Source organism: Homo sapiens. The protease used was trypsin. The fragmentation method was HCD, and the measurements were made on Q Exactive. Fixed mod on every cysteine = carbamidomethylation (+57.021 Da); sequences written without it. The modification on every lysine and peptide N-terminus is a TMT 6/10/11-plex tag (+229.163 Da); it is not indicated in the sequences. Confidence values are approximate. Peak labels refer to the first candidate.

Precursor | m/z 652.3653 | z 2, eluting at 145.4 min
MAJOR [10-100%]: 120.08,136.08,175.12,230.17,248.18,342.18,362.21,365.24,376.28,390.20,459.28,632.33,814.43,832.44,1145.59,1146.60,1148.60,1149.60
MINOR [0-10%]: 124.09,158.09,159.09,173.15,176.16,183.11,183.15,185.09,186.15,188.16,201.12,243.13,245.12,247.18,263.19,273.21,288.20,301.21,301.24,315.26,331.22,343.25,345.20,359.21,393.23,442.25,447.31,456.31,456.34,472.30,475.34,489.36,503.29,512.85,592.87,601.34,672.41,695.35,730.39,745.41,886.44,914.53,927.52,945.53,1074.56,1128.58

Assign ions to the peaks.
158.09 [y1-17], 175.12 [y1], 230.17 [cleaved tag], 245.12 [y2-17], 342.18 [y3-17], 359.21 [y3], 362.21 [a1], 390.20 [b1], 472.30 [y4], 503.29 [b2], 632.33 [b3], 672.41 [y6], 745.41 [b4], 814.43 [b5-18], 832.44 [b5], 914.53 [y8], 927.52 [b6-18], 945.53 [b6]

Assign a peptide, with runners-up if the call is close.
* CLELSLPSR: 99%

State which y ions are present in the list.
y1, y3, y4, y6 and y8.